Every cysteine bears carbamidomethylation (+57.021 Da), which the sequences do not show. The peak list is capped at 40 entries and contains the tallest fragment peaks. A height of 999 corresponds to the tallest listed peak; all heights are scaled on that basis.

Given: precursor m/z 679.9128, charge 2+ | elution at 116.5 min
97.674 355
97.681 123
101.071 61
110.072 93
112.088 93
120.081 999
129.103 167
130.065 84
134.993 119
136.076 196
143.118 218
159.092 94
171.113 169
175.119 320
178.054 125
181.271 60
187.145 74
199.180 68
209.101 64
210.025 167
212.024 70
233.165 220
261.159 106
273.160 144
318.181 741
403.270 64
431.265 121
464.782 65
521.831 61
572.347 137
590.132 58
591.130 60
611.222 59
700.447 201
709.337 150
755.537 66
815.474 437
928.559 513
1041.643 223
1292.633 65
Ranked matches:
1) GLFIIDKNGILR (confidence 0.99)
PTMs: none
Molecular formula: C63H107N17O16
Error: +2.1 ppm
Backbone bonds with an ion: 7 of 11
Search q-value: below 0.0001
Protein's organism: Leishmania tarentolae
Fragment matches:
y1: 175.119
y5: 572.347
y6: 700.447
y7: 815.474
y8: 928.559
y8++: 464.782
y9: 1041.643
b2: 171.113
b3: 318.181
b4: 431.265
a2: 143.118
a4: 403.270
internal LF-CO: 233.165
internal LF: 261.159
imm. R-NH3: 112.088
imm. F: 120.081

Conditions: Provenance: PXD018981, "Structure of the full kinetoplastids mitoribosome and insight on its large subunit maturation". Species in the dataset: Leishmania tarentolae and Trypanosoma cruzi cruzi. Enzyme: trypsin. These are HCD spectra acquired on Q Exactive.